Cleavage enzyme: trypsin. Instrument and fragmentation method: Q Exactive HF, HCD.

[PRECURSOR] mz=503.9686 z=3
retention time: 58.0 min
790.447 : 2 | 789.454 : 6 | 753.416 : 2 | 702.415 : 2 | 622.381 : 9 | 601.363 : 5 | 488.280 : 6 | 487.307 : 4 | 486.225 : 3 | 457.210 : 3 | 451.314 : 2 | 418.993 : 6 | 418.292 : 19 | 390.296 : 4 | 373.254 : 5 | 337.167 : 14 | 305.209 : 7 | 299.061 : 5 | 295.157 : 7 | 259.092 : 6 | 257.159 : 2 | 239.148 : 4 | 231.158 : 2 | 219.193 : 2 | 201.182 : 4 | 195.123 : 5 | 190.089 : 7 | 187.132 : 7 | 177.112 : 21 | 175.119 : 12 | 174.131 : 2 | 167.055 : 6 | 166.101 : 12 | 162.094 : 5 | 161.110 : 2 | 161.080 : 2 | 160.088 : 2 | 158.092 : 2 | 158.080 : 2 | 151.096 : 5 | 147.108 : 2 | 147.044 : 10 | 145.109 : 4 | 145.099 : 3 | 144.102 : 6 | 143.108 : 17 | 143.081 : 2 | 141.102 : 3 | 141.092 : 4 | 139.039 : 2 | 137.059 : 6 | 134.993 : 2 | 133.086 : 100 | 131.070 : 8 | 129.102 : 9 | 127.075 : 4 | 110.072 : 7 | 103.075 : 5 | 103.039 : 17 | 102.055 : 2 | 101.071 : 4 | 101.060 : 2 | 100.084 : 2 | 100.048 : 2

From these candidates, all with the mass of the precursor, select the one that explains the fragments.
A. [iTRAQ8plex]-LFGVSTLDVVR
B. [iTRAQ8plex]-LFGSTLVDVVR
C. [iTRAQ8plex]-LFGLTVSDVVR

[iTRAQ8plex]-LFGVSTLDVVR, option A.

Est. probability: 99%
Peak assignments: 175.119 is y1, 373.254 is y3, 187.132 is y3++, 488.280 is y4, 601.363 is y5, 702.415 is y6, 789.454 is y7, 418.292 is b1, 622.381 is b3, 158.092 is y1-NH3, 257.159 is y2-NH3, 390.296 is a1, 305.209 is tag ion